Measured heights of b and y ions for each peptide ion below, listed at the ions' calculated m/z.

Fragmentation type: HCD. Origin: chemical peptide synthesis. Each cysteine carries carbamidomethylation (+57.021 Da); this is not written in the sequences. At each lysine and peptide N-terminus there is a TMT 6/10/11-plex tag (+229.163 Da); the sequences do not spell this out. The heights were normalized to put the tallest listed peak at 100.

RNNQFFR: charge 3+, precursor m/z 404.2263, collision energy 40
peak(175.119, 100) "y1"
peak(193.639, 14) "b1++"
peak(307.682, 14) "b3++"
peak(322.187, 67) "y2"
peak(371.712, 17) "b4++"
peak(445.246, 5) "b5++"
peak(469.256, 28) "y3"
peak(500.314, 7) "b2"
peak(597.314, 17) "y4"
peak(614.357, 8) "b3"
peak(711.357, 7) "y5"
peak(742.416, 4) "b4"
peak(825.400, 7) "y6"

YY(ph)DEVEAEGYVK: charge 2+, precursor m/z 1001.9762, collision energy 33
peak(376.276, 100) "y1"
peak(393.234, 25) "b1"
peak(475.344, 35) "y2"
peak(636.263, 10) "b2"
peak(638.407, 12) "y3"
peak(695.429, 51) "y4"
peak(751.290, 58) "b3"
peak(824.472, 20) "y5"
peak(880.333, 30) "b4"
peak(895.509, 39) "y6"
peak(979.401, 31) "b5"
peak(1024.551, 31) "y7"
peak(1108.444, 36) "b6"
peak(1123.620, 12) "y8"
peak(1179.481, 16) "b7"
peak(1252.662, 31) "y9"
peak(1308.523, 27) "b8"
peak(1365.545, 11) "b9"
peak(1367.689, 6) "y10"
peak(1528.608, 13) "b10"
peak(1610.719, 7) "y11"
peak(1627.677, 16) "b11"

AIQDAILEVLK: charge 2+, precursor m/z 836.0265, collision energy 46
peak(301.207, 91) "b1"
peak(376.276, 37) "y1"
peak(414.291, 35) "b2"
peak(489.360, 22) "y2"
peak(542.350, 16) "b3"
peak(588.428, 12) "y3"
peak(657.377, 100) "b4"
peak(717.471, 7) "y4"
peak(728.414, 54) "b5"
peak(830.555, 8) "y5"
peak(841.498, 27) "b6"
peak(943.639, 2) "y6"
peak(954.582, 10) "b7"
peak(1014.676, 2) "y7"
peak(1083.625, 9) "b8"
peak(1129.703, 1) "y8"
peak(1182.693, 1) "b9"

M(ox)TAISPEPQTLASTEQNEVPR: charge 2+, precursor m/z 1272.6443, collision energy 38
peak(175.119, 29) "y1"
peak(272.172, 89) "y2"
peak(371.240, 56) "y3"
peak(377.206, 48) "b1"
peak(478.253, 39) "b2"
peak(500.283, 15) "y4"
peak(549.290, 100) "b3"
peak(614.326, 16) "y5"
peak(662.374, 79) "b4"
peak(742.384, 55) "y6"
peak(749.406, 56) "b5"
peak(785.397, 6) "y14++"
peak(871.427, 19) "y7"
peak(898.445, 6) "y16++"
peak(941.961, 3) "y17++"
peak(972.474, 21) "y8"
peak(975.502, 26) "b7"
peak(1059.506, 31) "y9"
peak(1130.544, 42) "y10"
peak(1243.628, 29) "y11"
peak(1344.675, 21) "y12"
peak(1472.734, 3) "y13"
peak(1569.787, 77) "y14"
peak(1698.829, 6) "y15"
peak(1795.882, 40) "y16"
peak(1882.914, 24) "y17"
peak(1995.998, 5) "y18"

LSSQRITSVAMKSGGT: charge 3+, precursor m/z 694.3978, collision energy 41
peak(120.066, 21) "y1"
peak(177.087, 14) "y2"
peak(343.254, 100) "b1"
peak(401.243, 89) "b5++"
peak(430.286, 79) "b2"
peak(508.309, 8) "b7++"
peak(517.318, 89) "b3"
peak(551.825, 36) "b8++"
peak(601.359, 48) "b9++"
peak(636.877, 61) "b10++"
peak(645.377, 76) "b4"
peak(678.398, 73) "y5"
peak(702.398, 27) "b11++"
peak(801.478, 24) "b5"
peak(809.439, 73) "y6"
peak(869.970, 35) "y15++"
peak(880.476, 98) "y7"
peak(979.544, 29) "y8"
peak(1066.576, 33) "y9"
peak(1167.624, 33) "y10"
peak(1201.710, 12) "b9"
peak(1272.747, 15) "b10"
peak(1280.708, 14) "y11"
peak(1403.788, 18) "b11"

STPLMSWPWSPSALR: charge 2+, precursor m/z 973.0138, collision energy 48
peak(175.119, 60) "y1"
peak(288.203, 9) "y2"
peak(317.202, 100) "b1"
peak(359.240, 8) "y3"
peak(418.250, 74) "b2"
peak(446.272, 3) "y4"
peak(515.303, 3) "b3"
peak(543.325, 23) "y5"
peak(628.387, 45) "b4"
peak(630.357, 7) "y6"
peak(759.427, 20) "b5"
peak(816.436, 4) "y7"
peak(846.459, 20) "b6"
peak(913.489, 18) "y8"
peak(1032.539, 2) "b7"
peak(1099.568, 2) "y9"
peak(1186.600, 5) "y10"

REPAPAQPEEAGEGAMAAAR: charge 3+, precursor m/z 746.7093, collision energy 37
peak(175.119, 20) "y1"
peak(246.156, 3) "y2"
peak(258.161, 4) "b2++"
peak(306.687, 3) "b3++"
peak(317.193, 5) "y3"
peak(342.206, 11) "b4++"
peak(386.271, 6) "b1"
peak(388.230, 9) "y4"
peak(390.732, 17) "b5++"
peak(426.250, 29) "b6++"
peak(490.280, 100) "b7++"
peak(515.314, 7) "b2"
peak(519.271, 9) "y5"
peak(538.806, 10) "b8++"
peak(590.308, 6) "y6"
peak(603.327, 41) "b9++"
peak(630.288, 14) "y13++"
peak(647.329, 41) "y7"
peak(667.849, 38) "b10++"
peak(683.404, 13) "b4"
peak(703.367, 16) "b11++"
peak(731.878, 8) "b12++"
peak(776.372, 15) "y8"
peak(796.399, 9) "b13++"
peak(824.910, 12) "b14++"
peak(833.393, 49) "y9"
peak(851.494, 26) "b6"
peak(860.429, 14) "b15++"
peak(904.431, 47) "y10"
peak(925.949, 5) "b16++"
peak(961.467, 3) "b17++"
peak(979.552, 38) "b7"
peak(1032.505, 4) "b19++"
peak(1033.473, 31) "y11"
peak(1162.516, 16) "y12"
peak(1259.568, 55) "y13"

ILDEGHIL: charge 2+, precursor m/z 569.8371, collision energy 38
peak(245.186, 6) "y2"
peak(343.254, 11) "b1"
peak(382.245, 3) "y3"
peak(447.748, 47) "b6++"
peak(456.338, 7) "b2"
peak(504.290, 2) "b7++"
peak(571.365, 37) "b3"
peak(700.408, 19) "b4"
peak(757.429, 100) "b5"
peak(894.488, 8) "b6"

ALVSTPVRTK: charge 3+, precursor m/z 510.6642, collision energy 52
peak(301.207, 100) "b1"
peak(317.216, 1) "y3++"
peak(376.276, 29) "y1"
peak(414.291, 100) "b2"
peak(477.323, 28) "y2"
peak(509.316, 1) "y7++"
peak(513.360, 39) "b3"
peak(600.392, 22) "b4"
peak(615.393, 1) "y9++"
peak(701.440, 7) "b5"
peak(829.546, 2) "y5"
peak(1017.625, 4) "y7"
peak(1116.694, 1) "y8"

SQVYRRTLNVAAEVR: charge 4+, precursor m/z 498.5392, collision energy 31
peak(175.119, 12) "y1"
peak(274.187, 51) "y2"
peak(340.536, 2) "b6+++"
peak(403.230, 4) "y3"
peak(445.261, 6) "b2"
peak(449.928, 6) "b9+++"
peak(474.267, 21) "y4"
peak(482.951, 4) "b10+++"
peak(483.276, 5) "y12+++"
peak(506.630, 9) "b11+++"
peak(530.309, 13) "b12+++"
peak(544.329, 3) "b3"
peak(545.304, 18) "y5"
peak(573.323, 100) "b13+++"
peak(606.346, 9) "b14+++"
peak(644.373, 5) "y6"
peak(707.393, 2) "b4"
peak(759.441, 2) "b11++"
peak(794.960, 2) "b12++"
peak(859.481, 2) "b13++"

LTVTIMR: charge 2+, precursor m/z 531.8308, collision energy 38
peak(175.119, 100) "y1"
peak(306.159, 5) "y2"
peak(343.254, 28) "b1"
peak(419.243, 5) "y3"
peak(444.302, 23) "b2"
peak(520.291, 5) "y4"
peak(543.370, 25) "b3"
peak(619.360, 8) "y5"
peak(644.418, 67) "b4"
peak(720.407, 35) "y6"
peak(757.502, 27) "b5"
peak(888.543, 18) "b6"

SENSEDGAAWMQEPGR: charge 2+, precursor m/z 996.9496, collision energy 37
peak(175.119, 48) "y1"
peak(317.202, 18) "b1"
peak(329.193, 100) "y3"
peak(446.245, 25) "b2"
peak(458.236, 9) "y4"
peak(560.288, 19) "b3"
peak(586.294, 11) "y5"
peak(647.320, 11) "b4"
peak(717.335, 14) "y6"
peak(776.362, 18) "b5"
peak(891.389, 58) "b6"
peak(903.414, 14) "y7"
peak(948.411, 18) "b7"
peak(974.451, 13) "y8"
peak(1019.448, 34) "b8"
peak(1045.488, 6) "y9"
peak(1090.485, 49) "b9"
peak(1102.510, 90) "y10"
peak(1217.537, 14) "y11"
peak(1276.564, 13) "b10"
peak(1346.579, 6) "y12"
peak(1407.605, 6) "b11"
peak(1433.611, 11) "y13"
peak(1535.663, 6) "b12"
peak(1547.654, 10) "y14"
peak(1676.697, 3) "y15"

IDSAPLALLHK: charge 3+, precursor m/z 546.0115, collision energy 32
peak(257.171, 57) "y2++"
peak(313.713, 22) "y3++"
peak(370.255, 11) "y4++"
peak(376.276, 43) "y1"
peak(405.774, 9) "y5++"
peak(458.281, 4) "b2"
peak(510.842, 4) "y7++"
peak(513.335, 100) "y2"
peak(616.350, 46) "b4"
peak(626.419, 35) "y3"
peak(630.879, 4) "b10++"
peak(739.503, 11) "y4"
peak(810.540, 7) "y5"
peak(826.487, 20) "b6"
peak(897.524, 48) "b7"
peak(1010.608, 26) "b8"
peak(1123.692, 13) "b9"